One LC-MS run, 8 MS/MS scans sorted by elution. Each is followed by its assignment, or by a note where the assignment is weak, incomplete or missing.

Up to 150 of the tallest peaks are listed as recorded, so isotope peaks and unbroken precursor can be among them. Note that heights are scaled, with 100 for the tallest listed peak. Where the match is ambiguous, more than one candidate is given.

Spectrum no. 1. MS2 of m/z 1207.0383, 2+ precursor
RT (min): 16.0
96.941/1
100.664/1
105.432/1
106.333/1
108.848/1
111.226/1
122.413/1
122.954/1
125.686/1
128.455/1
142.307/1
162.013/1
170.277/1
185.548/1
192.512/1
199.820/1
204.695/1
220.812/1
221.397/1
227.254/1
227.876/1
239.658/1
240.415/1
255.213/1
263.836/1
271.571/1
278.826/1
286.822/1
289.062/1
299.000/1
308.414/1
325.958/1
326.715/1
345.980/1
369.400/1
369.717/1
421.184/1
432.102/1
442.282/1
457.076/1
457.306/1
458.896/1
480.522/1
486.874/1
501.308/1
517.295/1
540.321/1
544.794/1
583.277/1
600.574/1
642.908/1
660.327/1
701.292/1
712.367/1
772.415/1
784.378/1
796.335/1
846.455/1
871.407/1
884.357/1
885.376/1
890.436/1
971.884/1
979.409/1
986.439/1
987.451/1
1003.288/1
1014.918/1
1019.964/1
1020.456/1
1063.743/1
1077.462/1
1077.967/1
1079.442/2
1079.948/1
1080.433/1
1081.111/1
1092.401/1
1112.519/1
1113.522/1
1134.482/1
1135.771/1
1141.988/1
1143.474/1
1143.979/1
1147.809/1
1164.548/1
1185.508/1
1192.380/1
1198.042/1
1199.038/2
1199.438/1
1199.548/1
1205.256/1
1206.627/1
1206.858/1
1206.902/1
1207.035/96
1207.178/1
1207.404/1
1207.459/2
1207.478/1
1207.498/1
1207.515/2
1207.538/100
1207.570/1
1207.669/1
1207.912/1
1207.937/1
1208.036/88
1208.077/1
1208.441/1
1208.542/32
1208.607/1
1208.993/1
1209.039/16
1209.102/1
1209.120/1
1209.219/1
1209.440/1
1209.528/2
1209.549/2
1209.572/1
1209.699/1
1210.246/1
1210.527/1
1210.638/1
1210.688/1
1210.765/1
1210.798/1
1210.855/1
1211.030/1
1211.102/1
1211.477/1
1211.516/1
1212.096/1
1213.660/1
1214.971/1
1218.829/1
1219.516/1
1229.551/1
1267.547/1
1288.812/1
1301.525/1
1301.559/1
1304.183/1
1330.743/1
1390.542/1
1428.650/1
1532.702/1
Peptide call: KKPADEDSDAEDNKAPHADDEL via the M+3 peak - 0.30 or KKPADEDSDAEDN[Deamidated]KAPHADDEL via the M+2 peak - 0.10
Deamidation and a 13C precursor both add about 1 Da.
Assignments, taking the likeliest candidate:
796.335 → y(7)
1077.462 → y(20)^2+
540.321 → b(5)
784.378 → b(7)
871.407 → b(8)
986.439 → b(9)
1301.559 → b(12)
987.451 → b(9) iso1
1077.967 → y(20)^2+ iso1

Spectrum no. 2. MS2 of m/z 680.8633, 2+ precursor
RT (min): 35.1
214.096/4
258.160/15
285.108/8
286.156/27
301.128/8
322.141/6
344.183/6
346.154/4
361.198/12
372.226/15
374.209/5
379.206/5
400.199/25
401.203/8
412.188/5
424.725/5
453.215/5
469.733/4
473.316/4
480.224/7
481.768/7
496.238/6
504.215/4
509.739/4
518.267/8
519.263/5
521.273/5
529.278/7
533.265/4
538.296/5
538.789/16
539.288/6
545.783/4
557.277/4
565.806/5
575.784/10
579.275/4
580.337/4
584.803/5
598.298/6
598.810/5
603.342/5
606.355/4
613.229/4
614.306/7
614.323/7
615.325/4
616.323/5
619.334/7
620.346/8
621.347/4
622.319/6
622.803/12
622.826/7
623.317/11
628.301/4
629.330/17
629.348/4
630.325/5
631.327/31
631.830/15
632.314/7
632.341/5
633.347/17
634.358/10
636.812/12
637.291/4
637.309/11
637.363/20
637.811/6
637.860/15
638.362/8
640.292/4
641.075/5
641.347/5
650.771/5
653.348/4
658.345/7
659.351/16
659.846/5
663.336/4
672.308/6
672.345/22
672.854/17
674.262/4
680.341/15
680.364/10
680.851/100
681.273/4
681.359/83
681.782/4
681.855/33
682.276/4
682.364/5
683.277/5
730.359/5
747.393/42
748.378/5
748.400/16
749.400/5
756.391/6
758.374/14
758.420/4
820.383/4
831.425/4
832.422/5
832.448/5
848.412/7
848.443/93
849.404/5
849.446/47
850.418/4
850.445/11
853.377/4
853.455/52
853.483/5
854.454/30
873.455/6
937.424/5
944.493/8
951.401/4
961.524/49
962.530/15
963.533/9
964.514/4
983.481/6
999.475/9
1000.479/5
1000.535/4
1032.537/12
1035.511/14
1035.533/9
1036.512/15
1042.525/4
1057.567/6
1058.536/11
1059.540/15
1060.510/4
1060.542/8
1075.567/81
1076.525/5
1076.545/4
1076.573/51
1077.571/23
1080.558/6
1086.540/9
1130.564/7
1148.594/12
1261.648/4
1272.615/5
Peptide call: VWNLTNC[Carbamidomethyl]K[Carbamidomethyl]LR - 0.70
Assignments:
473.316 → y(3)
633.347 → y(4)
747.393 → y(5)
848.443 → y(6)
424.725 → y(6)^2+
961.524 → y(7)
1075.567 → y(8)
1261.648 → y(9)
631.327 → y(9)^2+
286.156 → b(2)
400.199 → b(3)
614.323 → b(5)
616.323 → y(4)-NH3
730.359 → y(5)-NH3
944.493 → y(7)-NH3
1057.567 → y(8)-H2O
1058.536 → y(8)-NH3
529.278 → y(8)-H2O^2+
622.319 → y(9)-H2O^2+
584.803 → b(9)-H2O^2+
258.160 → a(2)
672.345 → prec-NH3^2+
301.128 → int. WN
346.154 → int. C[Carbamidomethyl]K[Carbamidomethyl]
401.203 → b(3) iso1
615.325 → b(5) iso1
622.826 → y(9)-H2O^2+ iso1
631.830 → y(9)^2+ iso1
748.400 → y(5) iso1
749.400 → y(5) iso2
849.446 → y(6) iso1
850.445 → y(6) iso2
962.530 → y(7) iso1
963.533 → y(7) iso2
1076.573 → y(8) iso1
1077.571 → y(8) iso2

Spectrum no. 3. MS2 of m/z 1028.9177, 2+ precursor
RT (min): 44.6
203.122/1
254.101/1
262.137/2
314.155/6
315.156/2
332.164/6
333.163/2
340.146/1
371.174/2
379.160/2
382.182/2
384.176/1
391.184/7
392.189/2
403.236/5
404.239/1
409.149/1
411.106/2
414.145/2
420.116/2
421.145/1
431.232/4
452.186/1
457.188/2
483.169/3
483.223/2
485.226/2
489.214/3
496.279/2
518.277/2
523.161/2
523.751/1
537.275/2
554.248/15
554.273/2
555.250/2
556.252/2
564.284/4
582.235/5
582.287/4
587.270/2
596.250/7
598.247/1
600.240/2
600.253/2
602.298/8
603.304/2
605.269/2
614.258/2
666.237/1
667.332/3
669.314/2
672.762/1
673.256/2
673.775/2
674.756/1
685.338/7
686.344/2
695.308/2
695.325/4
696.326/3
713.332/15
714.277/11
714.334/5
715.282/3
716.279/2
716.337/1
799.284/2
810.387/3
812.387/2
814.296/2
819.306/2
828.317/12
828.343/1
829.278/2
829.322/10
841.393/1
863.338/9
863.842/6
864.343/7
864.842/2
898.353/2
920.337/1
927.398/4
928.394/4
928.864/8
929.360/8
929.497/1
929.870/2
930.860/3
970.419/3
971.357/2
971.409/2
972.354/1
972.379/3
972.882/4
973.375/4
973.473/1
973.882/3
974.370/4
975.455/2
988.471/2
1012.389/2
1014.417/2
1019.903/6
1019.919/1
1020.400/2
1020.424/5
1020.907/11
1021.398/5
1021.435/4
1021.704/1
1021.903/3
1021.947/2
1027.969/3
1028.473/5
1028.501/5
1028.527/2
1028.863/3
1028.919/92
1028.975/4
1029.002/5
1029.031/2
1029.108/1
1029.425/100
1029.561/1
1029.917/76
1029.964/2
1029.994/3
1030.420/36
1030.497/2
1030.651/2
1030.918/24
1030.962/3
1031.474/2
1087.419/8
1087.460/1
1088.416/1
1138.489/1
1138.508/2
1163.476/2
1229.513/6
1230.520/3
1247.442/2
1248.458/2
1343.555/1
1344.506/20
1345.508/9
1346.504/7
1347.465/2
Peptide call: ISMVD[Dehydrated]GQPC[Carbamidomethyl]C[Carbamidomethyl]VNC[Carbamidomethyl]YEDK - 0.85
Backbone bonds with an ion: 13 of 16
Assignments:
262.137 → y(2)
391.184 → y(3)
554.248 → y(4)
714.277 → y(5)
828.317 → y(6)
927.398 → y(7)
1087.419 → y(8)
1247.442 → y(9)
1344.506 → y(10)
672.762 → y(10)^2+
863.338 → y(14)^2+
928.864 → y(15)^2+
972.379 → y(16)^2+
332.164 → b(3)
431.232 → b(4)
713.332 → b(7)
810.387 → b(8)
970.419 → b(9)
1229.513 → b(11)
1343.555 → b(12)
920.337 → y(15)-NH3^2+
314.155 → b(3)-H2O
695.325 → b(7)-H2O
403.236 → a(4)
685.338 → a(7)
1019.903 → prec-H2O^2+
1028.919 → prec^2+
315.156 → b(3)-H2O iso1
392.189 → y(3) iso1
404.239 → a(4) iso1
555.250 → y(4) iso1
686.344 → a(7) iso1
696.326 → b(7)-H2O iso1
714.334 → b(7) iso1
715.282 → y(5) iso1
829.322 → y(6) iso1
863.842 → y(14)^2+ iso1
864.343 → y(14)^2+ iso2
864.842 → y(14)^2+ iso3
928.394 → y(7) iso1
929.360 → y(15)^2+ iso1
929.870 → y(15)^2+ iso2
972.882 → y(16)^2+ iso1
1020.400 → prec-H2O^2+ iso1
1088.416 → y(8) iso1
1230.520 → b(11) iso1
1345.508 → y(10) iso1
1346.504 → y(10) iso2

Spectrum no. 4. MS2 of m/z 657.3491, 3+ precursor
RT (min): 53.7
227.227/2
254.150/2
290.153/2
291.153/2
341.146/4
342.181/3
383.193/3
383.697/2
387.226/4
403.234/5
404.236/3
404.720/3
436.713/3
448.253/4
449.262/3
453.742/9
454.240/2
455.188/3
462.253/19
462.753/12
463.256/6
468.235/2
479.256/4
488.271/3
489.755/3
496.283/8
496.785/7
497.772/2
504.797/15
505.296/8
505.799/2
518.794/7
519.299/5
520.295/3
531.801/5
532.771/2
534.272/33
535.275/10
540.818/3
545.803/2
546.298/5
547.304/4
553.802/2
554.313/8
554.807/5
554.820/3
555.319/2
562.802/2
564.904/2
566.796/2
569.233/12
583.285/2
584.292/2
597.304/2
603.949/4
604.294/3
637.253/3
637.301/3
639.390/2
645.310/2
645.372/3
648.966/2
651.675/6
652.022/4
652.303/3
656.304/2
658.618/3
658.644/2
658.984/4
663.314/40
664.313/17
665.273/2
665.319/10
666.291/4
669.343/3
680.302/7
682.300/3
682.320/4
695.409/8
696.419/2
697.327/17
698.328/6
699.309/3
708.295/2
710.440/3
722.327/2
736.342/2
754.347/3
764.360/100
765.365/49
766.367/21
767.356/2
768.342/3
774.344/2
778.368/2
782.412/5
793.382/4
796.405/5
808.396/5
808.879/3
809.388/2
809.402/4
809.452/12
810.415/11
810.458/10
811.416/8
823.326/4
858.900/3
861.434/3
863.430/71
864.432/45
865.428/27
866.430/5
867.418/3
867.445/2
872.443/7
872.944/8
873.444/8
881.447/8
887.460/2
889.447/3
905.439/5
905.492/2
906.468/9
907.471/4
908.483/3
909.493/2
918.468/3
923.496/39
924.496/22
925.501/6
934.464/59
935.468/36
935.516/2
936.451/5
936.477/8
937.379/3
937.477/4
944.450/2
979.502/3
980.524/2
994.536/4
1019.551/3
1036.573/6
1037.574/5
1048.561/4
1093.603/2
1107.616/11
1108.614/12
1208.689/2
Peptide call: LIK[Carbamidomethyl]PGENNIAVTEMIDR - 0.45 or LIKPGE[Carbamidomethyl]NNIAVTEMIDR - 0.25
These differ only in where the modification sits.
Assignments, taking the likeliest candidate:
403.234 → y(3)
534.272 → y(4)
663.314 → y(5)
764.360 → y(6)
863.430 → y(7)
934.464 → y(8)
872.443 → y(15)^2+
695.409 → b(6)
809.452 → b(7)
923.496 → b(8)
462.253 → b(8)^2+
1036.573 → b(9)
518.794 → b(9)^2+
1107.616 → b(10)
554.313 → b(10)^2+
905.492 → b(8)-H2O
906.468 → b(8)-NH3
453.742 → b(8)-NH3^2+
1019.551 → b(9)-NH3
545.803 → b(10)-NH3^2+
645.372 → b(12)-H2O^2+
651.675 → prec-NH3^3+
342.181 → int. NNI
454.240 → b(8)-NH3^2+ iso1
462.753 → b(8)^2+ iso1
463.256 → b(8)^2+ iso2
519.299 → b(9)^2+ iso1
535.275 → y(4) iso1
554.820 → b(10)^2+ iso1
555.319 → b(10)^2+ iso2
664.313 → y(5) iso1
665.319 → y(5) iso2
765.365 → y(6) iso1
766.367 → y(6) iso2
810.458 → b(7) iso1
864.432 → y(7) iso1
865.428 → y(7) iso2
866.430 → y(7) iso3
872.944 → y(15)^2+ iso1
873.444 → y(15)^2+ iso2
907.471 → b(8)-NH3 iso1
908.483 → b(8)-NH3 iso2
909.493 → b(8)-NH3 iso3
924.496 → b(8) iso1
925.501 → b(8) iso2
935.468 → y(8) iso1
936.477 → y(8) iso2
937.477 → y(8) iso3
1037.574 → b(9) iso1
1108.614 → b(10) iso1

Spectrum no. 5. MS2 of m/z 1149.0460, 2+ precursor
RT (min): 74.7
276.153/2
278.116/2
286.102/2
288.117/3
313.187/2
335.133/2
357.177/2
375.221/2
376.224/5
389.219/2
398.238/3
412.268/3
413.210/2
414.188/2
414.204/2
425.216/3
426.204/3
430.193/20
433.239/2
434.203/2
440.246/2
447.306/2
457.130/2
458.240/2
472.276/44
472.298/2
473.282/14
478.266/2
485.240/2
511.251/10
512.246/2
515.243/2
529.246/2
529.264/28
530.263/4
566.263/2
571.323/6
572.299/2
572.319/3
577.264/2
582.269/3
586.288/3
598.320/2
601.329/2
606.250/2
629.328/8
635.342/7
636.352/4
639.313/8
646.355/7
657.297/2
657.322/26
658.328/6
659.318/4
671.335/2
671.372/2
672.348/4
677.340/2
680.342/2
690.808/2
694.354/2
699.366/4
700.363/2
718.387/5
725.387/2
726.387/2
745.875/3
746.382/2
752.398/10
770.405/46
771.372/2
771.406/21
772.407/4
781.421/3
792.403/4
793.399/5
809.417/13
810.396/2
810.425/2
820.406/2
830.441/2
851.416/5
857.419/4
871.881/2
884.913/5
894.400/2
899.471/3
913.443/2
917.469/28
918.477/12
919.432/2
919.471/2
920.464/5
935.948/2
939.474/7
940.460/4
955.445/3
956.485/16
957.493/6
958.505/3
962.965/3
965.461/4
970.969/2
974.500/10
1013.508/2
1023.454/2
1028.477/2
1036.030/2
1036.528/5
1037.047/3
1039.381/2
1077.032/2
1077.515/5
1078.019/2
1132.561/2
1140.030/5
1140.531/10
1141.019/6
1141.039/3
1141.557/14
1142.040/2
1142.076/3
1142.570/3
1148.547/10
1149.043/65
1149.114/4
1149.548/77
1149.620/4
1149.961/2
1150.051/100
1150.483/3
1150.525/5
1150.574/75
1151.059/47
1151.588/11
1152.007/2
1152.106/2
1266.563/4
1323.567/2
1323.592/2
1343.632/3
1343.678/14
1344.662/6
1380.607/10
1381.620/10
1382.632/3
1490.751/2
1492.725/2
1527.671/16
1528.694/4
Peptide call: AATDAVQIFGGN[Ammonia-loss]GFNSEYPVEK - 0.65
Assignments:
276.153 → y(2)
375.221 → y(3)
472.276 → y(4)
635.342 → y(5)
851.416 → y(7)
965.461 → y(8)
1266.563 → y(11)
1323.567 → y(12)
1380.607 → y(13)
690.808 → y(13)^2+
1527.671 → y(14)
884.913 → y(16)^2+
430.193 → b(5)
529.264 → b(6)
657.322 → b(7)
770.405 → b(8)
917.469 → b(9)
974.500 → b(10)
511.251 → b(6)-H2O
639.313 → b(7)-H2O
752.398 → b(8)-H2O
899.471 → b(9)-H2O
956.485 → b(10)-H2O
629.328 → a(7)
1140.030 → prec-H2O^2+
1140.531 → prec-NH3^2+
1149.043 → prec^2+
288.117 → int. ATD
389.219 → int. QIF
473.282 → y(4) iso1
530.263 → b(6) iso1
658.328 → b(7) iso1
771.406 → b(8) iso1
772.407 → b(8) iso2
918.477 → b(9) iso1
957.493 → b(10)-H2O iso1
1141.039 → prec-NH3^2+ iso1
1149.548 → prec^2+ iso1
1150.051 → prec^2+ iso2
1381.620 → y(13) iso1
1382.632 → y(13) iso2

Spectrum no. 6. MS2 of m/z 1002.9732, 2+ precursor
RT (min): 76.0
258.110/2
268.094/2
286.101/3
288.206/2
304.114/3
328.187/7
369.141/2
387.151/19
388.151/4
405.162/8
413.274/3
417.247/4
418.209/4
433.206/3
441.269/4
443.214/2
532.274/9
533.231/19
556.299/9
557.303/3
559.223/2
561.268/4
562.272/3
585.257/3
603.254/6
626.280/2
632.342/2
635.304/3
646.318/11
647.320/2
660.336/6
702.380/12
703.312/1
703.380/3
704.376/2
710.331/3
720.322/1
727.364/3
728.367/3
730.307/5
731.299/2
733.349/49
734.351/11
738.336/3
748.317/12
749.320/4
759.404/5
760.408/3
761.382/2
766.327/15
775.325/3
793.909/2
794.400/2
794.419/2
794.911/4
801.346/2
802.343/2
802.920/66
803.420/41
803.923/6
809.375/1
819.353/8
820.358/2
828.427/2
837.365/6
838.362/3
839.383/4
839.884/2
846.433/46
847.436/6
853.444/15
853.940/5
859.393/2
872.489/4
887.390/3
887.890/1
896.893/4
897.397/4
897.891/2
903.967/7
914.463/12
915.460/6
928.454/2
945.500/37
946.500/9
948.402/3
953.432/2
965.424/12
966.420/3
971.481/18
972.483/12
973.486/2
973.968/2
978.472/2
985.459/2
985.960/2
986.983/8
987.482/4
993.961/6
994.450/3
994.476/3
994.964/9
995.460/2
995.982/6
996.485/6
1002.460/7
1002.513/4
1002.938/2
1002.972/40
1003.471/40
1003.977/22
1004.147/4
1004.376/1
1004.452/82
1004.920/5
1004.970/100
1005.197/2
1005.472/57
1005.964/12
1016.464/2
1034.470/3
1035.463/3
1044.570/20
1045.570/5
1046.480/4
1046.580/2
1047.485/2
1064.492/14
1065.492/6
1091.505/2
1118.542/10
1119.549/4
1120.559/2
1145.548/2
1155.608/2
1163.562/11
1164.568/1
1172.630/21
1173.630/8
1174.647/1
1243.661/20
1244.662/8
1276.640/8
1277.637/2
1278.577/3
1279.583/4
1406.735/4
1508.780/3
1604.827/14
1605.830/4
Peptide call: VLDLN[Deamidated]GNC[Carbamidomethyl]FGPDGIDEIR - 0.90
Backbone bonds with an ion: 13 of 17
From protein: Ran GTPase-activating protein 1 (EDS130_LOCUS13909, A0A814ZA89)
Assignments:
288.206 → y(2)
417.247 → y(3)
532.274 → y(4)
702.380 → y(6)
914.463 → y(8)
971.481 → y(9)
1118.542 → y(10)
1278.577 → y(11)
839.383 → y(15)^2+
896.893 → y(16)^2+
953.432 → y(17)^2+
328.187 → b(3)
441.269 → b(4)
556.299 → b(5)
727.364 → b(7)
887.390 → b(8)
1034.470 → b(9)
1091.505 → b(10)
710.331 → b(7)-NH3
1016.464 → b(9)-H2O
413.274 → a(4)
993.961 → prec-H2O^2+
994.450 → prec-NH3^2+
1002.972 → prec^2+
557.303 → b(5) iso1
703.380 → y(6) iso1
839.884 → y(15)^2+ iso1
897.397 → y(16)^2+ iso1
897.891 → y(16)^2+ iso2
915.460 → y(8) iso1
972.483 → y(9) iso1
973.486 → y(9) iso2
1003.471 → prec^2+ iso1
1003.977 → prec^2+ iso2
1119.549 → y(10) iso1
1120.559 → y(10) iso2
1279.583 → y(11) iso1

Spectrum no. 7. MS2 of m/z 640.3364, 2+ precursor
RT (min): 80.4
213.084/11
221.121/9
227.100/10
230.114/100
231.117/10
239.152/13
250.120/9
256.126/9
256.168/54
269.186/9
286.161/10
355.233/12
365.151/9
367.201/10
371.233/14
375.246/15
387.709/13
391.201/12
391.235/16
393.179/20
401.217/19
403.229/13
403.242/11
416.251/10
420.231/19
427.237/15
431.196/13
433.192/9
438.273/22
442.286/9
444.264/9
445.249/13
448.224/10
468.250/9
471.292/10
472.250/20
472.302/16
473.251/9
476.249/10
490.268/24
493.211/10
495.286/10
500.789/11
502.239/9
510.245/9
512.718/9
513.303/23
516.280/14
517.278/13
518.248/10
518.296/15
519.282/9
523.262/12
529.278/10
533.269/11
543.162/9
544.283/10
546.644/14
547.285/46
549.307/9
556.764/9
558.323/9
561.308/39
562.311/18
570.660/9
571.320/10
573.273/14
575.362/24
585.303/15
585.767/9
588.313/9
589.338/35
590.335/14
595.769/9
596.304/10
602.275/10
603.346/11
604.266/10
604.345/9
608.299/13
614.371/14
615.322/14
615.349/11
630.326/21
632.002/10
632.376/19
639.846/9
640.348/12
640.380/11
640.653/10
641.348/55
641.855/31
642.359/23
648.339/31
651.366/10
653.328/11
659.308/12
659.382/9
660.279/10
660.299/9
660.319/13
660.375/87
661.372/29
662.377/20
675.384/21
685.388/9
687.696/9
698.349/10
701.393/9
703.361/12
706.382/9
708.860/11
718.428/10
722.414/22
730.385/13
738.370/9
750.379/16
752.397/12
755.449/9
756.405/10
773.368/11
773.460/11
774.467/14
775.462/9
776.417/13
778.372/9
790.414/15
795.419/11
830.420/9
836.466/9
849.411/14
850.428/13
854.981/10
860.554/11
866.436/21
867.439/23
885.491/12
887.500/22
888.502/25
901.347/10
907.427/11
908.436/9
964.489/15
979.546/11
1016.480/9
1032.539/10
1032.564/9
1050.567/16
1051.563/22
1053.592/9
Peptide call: LAAFSLGINYPN - 0.99
Backbone bonds with an ion: 7 of 11
Termini: one end was not made by the enzyme
Assignments:
230.114 → y(2)
393.179 → y(3)
790.414 → y(7)
256.168 → b(3)
490.268 → b(5)
603.346 → b(6)
660.375 → b(7)
773.460 → b(8)
887.500 → b(9)
1050.567 → b(10)
660.299 → y(6)-NH3
755.449 → b(8)-H2O
1032.564 → b(10)-H2O
632.376 → a(7)
371.233 → int. SLGI
391.201 → int. INY
448.224 → int. GINY
231.117 → y(2) iso1
604.345 → b(6) iso1
888.502 → b(9) iso1

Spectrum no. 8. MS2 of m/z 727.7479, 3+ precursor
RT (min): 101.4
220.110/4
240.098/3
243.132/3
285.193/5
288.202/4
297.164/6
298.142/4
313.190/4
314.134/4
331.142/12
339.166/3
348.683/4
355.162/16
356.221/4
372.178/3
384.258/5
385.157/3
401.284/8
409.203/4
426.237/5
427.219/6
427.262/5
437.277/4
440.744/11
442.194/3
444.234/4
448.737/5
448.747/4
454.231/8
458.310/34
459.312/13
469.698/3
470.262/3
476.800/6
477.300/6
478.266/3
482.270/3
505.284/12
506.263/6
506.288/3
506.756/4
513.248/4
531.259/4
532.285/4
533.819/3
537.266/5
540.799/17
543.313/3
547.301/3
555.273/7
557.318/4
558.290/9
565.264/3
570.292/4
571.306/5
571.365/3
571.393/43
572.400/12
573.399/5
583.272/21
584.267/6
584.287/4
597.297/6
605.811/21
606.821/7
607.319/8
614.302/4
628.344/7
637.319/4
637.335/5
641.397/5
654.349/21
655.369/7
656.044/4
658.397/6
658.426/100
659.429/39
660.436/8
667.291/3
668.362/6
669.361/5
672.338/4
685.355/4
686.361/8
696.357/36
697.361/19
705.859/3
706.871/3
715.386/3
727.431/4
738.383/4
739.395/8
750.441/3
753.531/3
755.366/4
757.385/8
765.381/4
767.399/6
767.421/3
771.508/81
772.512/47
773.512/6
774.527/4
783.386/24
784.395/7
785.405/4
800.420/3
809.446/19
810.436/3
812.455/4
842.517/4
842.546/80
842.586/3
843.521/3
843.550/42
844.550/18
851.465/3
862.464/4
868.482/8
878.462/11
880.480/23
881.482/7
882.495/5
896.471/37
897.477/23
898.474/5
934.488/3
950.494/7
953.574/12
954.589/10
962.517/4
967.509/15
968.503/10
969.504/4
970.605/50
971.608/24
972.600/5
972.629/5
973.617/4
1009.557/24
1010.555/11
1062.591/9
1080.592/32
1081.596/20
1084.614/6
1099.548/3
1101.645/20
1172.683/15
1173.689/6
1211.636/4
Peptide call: LS[Dehydrated]VDQIELLAM[Oxidation]QALSLGLIR - 0.35 or LSVD[Dehydrated]QIELLAM[Oxidation]QALSLGLIR - 0.25 or LSVDQIE[Dehydrated]LLAM[Oxidation]QALSLGLIR - 0.25
These differ only in where the modification sits.
Assignments, taking the likeliest candidate:
288.202 → y(2)
401.284 → y(3)
458.310 → y(4)
571.393 → y(5)
658.426 → y(6)
771.508 → y(7)
842.546 → y(8)
970.605 → y(9)
767.399 → b(7)
880.480 → b(8)
1211.636 → b(11)
384.258 → y(3)-NH3
641.397 → y(6)-NH3
953.574 → y(9)-NH3
476.800 → y(9)-H2O^2+
862.464 → b(8)-H2O
739.395 → a(7)
313.190 → int. QAL
356.221 → int. IEL
459.312 → y(4) iso1
477.300 → y(9)-H2O^2+ iso1
572.400 → y(5) iso1
573.399 → y(5) iso2
659.429 → y(6) iso1
660.436 → y(6) iso2
772.512 → y(7) iso1
773.512 → y(7) iso2
843.550 → y(8) iso1
844.550 → y(8) iso2
881.482 → b(8) iso1
971.608 → y(9) iso1

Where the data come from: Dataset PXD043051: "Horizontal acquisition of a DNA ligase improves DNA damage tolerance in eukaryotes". The origin of the sample is Adineta vaga. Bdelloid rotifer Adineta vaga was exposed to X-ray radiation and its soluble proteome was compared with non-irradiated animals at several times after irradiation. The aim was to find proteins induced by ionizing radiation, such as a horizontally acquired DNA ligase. Sample details: material: whole animal soluble protein extract. Protease for the digest: trypsin. What were the spectra measured on? timsTOF Pro.